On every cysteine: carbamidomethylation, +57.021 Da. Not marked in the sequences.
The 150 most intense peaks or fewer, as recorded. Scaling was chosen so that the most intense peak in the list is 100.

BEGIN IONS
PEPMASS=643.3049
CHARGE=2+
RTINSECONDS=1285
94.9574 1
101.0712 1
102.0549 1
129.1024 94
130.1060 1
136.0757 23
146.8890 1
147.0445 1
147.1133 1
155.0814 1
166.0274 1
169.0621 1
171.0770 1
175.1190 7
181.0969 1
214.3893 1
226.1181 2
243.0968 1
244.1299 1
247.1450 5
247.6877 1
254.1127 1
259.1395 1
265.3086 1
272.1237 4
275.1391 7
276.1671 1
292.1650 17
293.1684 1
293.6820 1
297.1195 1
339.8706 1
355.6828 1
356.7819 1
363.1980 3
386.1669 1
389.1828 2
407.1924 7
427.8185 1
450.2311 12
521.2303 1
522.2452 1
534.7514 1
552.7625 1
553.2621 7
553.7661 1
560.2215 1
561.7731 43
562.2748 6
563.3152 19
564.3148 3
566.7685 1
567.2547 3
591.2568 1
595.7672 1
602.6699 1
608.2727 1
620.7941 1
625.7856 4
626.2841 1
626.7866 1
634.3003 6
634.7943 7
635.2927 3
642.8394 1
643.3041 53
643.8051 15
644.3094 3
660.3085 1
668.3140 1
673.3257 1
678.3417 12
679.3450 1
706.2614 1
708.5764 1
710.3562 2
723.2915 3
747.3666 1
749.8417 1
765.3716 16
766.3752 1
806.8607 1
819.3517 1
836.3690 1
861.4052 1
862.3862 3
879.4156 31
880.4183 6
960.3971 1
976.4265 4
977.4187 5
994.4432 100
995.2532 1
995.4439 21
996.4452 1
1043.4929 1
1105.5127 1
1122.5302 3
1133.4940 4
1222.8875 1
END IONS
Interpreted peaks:
y1+ 175.12
y2+ 276.17
y3+ 363.20
y4+ 450.23
y5+ 563.32
y6+ 678.34
y7+ 765.37
y8+ 879.42
y9+ 994.44
y10+ 1122.53
y10++ 561.77
b2+ 292.17
b3+ 407.19
b4+ 521.23
b5+ 608.27
b6+ 723.29
y2-NH3+ 259.14
y7-H2O+ 747.37
y8-H2O+ 861.41
y8-NH3+ 862.39
y9-H2O+ 976.43
y9-NH3+ 977.42
y10-NH3+ 1105.51
y10-H2O++ 552.76
y10-NH3++ 553.26
b2-NH3+ 275.14
b3-H2O+ 389.18
b6-NH3+ 706.26
b7-NH3+ 819.35
prec-H2O++ 634.30
prec-NH3++ 634.79
prec++ 643.30
KN(+0.98) internal 244.13
Imm-Y 136.08
b2+ iso1 293.17
y10-NH3++ iso1 553.77
y10++ iso1 562.27
y5+ iso1 564.31
prec-NH3++ iso1 635.29
prec++ iso1 643.81
prec++ iso2 644.31
y6+ iso1 679.35
y7+ iso1 766.38
y8+ iso1 880.42
y9+ iso1 995.44
y9+ iso2 996.45
Best hit: YKN(+0.98)NSDISSTR
Match confidence: high, 99%
Modifications: deamidation on N3
Chemical formula: C52H84N16O22
Monoisotopic mass: 1284.5946 Da
Error: +0.5 ppm
Matched intensity: 75%
Cleavages seen: 10 of 10
Protein: Immunoglobulin heavy constant mu (IGHM, P01871)
Protein positions: 44-54
Residues whose order the peaks leave open: none

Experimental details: The origin of the sample is Homo sapiens. Experimental condition: material: lung tissue; clinical group: lung adenocarcinoma tumor; method: nanoLC-MS/MS, Q Exactive Plus, data-dependent, label-free. Proteins were cut into peptides with trypsin. The fragmentation method was HCD.